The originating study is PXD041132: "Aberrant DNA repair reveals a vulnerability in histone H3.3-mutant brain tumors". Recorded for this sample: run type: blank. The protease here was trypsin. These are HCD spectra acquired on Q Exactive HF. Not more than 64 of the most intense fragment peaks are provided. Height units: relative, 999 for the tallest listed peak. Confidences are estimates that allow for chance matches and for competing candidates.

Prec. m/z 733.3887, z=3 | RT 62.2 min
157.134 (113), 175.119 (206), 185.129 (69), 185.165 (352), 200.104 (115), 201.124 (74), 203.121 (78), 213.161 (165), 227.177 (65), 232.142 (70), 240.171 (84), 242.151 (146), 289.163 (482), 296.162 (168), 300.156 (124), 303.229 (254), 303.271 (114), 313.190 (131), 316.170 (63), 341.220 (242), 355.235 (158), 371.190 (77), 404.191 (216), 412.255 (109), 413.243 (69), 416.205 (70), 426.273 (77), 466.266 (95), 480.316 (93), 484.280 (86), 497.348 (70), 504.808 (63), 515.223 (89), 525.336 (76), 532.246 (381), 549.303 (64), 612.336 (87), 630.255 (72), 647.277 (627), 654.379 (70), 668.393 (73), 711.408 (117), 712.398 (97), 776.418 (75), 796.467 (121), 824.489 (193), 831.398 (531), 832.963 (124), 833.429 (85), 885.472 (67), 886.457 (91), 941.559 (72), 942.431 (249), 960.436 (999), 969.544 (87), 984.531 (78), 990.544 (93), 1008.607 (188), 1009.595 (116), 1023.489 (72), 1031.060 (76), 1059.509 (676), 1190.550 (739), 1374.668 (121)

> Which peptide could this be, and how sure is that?
VLQALEGLK[+56.0262]MVEK[+56.0262]DQDGGR
P(correct): 90%

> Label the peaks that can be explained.
175.119 = y1, 232.142 = y2, 289.163 = y3, 404.191 = y4, 532.246 = y5, 647.277 = y6, 831.398 = y7, 416.205 = y7^2, 960.436 = y8, 1059.509 = y9, 1190.550 = y10, 1374.668 = y11, 213.161 = b2, 341.220 = b3, 412.255 = b4, 525.336 = b5, 654.379 = b6, 711.408 = b7, 824.489 = b8, 1008.607 = b9, 504.808 = b9^2, 515.223 = y5-NH3, 630.255 = y6-NH3, 942.431 = y8-H2O, 185.165 = a2, 497.348 = a5, 157.134 = internal AL-CO, 185.129 = internal AL, 200.104 = internal QA, 242.151 = internal LQ, 300.156 = internal K[+56.0262]D, 313.190 = internal LQA, 316.170 = internal K[+56.0262]M, 355.235 = internal GLK[+56.0262], 413.243 = internal VEK[+56.0262], 426.273 = internal LQAL, 484.280 = internal EGLK[+56.0262]

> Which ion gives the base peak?
m/z 960.436 = y8; the last 8 residues (EKDQDGGR), charge 1+.

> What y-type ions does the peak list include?
y1, y2, y3, y4, y5, y6, y7, y8, y9, y10 and y11.

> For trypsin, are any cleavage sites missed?
None were missed.